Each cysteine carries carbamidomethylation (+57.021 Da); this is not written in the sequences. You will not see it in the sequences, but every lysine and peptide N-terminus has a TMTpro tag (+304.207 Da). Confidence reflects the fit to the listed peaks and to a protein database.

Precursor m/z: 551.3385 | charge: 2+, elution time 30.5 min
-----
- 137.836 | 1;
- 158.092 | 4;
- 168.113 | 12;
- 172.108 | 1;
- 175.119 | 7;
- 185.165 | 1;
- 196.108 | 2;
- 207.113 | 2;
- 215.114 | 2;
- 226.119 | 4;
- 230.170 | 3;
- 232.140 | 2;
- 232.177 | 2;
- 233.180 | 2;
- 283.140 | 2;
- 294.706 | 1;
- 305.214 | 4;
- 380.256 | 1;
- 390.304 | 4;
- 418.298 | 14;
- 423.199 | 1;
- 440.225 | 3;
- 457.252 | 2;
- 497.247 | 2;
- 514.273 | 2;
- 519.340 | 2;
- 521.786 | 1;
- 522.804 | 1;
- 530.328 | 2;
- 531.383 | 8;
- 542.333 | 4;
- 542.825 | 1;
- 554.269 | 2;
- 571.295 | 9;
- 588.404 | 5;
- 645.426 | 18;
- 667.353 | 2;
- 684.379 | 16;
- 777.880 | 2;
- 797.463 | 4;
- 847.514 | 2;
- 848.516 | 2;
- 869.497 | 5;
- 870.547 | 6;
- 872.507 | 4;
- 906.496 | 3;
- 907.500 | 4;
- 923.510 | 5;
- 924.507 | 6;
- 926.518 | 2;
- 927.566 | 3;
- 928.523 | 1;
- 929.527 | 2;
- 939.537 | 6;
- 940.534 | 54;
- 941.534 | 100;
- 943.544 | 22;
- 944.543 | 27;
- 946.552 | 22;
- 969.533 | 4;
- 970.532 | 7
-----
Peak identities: 175.119 -> y1, 232.140 -> y2, 457.252 -> y4, 514.273 -> y5, 571.295 -> y6, 684.379 -> y7, 418.298 -> b1, 531.383 -> b2, 588.404 -> b3, 645.426 -> b4, 927.566 -> b7, 158.092 -> y1-NH3, 215.114 -> y2-NH3, 440.225 -> y4-NH3, 497.247 -> y5-NH3, 554.269 -> y6-NH3, 667.353 -> y7-NH3, 390.304 -> a1, 542.333 -> p-H2O++, 542.825 -> p-NH3++, 283.140 -> internal GPQ, 305.214 -> cleaved tag
Assignment: LLGGPQGR (confidence 0.99)
Chemical formula: C42[13C]7H85N13[15N]2O13
Calculated monoisotopic mass: 1100.6627 Da
Explained intensity: 26%
Cleavages seen: 6 of 7
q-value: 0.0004
Protein: Cysteine--tRNA ligase, cytoplasmic (Cars1, Q9ER72)
Protein's organism: Mus musculus
Precursor neutral mass: 1100.662 Da
Termini: one end was not made by the enzyme
Residues whose order the peaks leave open: P5-Q6

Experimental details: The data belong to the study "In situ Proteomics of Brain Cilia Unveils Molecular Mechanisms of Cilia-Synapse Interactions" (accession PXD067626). The sample analysed here came from Mus musculus. The sample: extract: streptavidin-enriched biotinylated proteins; fraction: fraction 10. Digestion protease: trypsin. Ion dissociation was performed by HCD.